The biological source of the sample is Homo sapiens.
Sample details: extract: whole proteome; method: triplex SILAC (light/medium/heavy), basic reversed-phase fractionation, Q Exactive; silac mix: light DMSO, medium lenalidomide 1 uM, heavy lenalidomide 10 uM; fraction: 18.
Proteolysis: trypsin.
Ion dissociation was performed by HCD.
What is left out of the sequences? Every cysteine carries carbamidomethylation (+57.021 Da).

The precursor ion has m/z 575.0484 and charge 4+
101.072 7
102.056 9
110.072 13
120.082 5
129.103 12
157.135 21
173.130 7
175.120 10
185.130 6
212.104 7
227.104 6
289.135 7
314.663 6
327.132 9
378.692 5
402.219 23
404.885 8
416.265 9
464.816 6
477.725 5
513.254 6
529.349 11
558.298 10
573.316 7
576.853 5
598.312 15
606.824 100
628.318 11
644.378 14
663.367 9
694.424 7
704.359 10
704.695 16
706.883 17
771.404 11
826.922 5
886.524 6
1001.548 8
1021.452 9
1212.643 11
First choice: CKLPEQESLPNDNKDILQR (confidence 0.99)
PTMs: only the fixed ones
Chemical formula: C96H161N29O34S
Error: +7.1 ppm
Intensity explained: 73%
Bond coverage: 14 of 18
Protein: Kinesin-like protein KIF18A (KIF18A, Q8NI77)
Position in protein: 781-799
Observed mass: 2296.164 Da
Order not shown by the fragments: C1-K2, P4-E5, N13-K14, L17-Q18
Marked peaks:
101.072 7 imm Q
102.056 9 imm E
110.072 13 none
120.082 5 none
129.103 12 none
157.135 21 none
173.130 7 none
175.120 10 y1
185.130 6 none
212.104 7 int(PN)
227.104 6 int(PE)
289.135 7 b2
314.663 6 b5^2
327.132 9 int(PND)
378.692 5 b6^2
402.219 23 b3
404.885 8 y10^3
416.265 9 y3
464.816 6 none
477.725 5 b8-H2O^2
513.254 6 none
529.349 11 y4
558.298 10 y9^2
573.316 7 none
576.853 5 none
598.312 15 y10-NH3^2
606.824 100 y10^2
628.318 11 b5
644.378 14 y5
663.367 9 y11^2
694.424 7 none
704.359 10 none
704.695 16 none
706.883 17 y12^2
771.404 11 y13^2
826.922 5 y14-NH3^2
886.524 6 y7
1001.548 8 y8
1021.452 9 none
1212.643 11 y10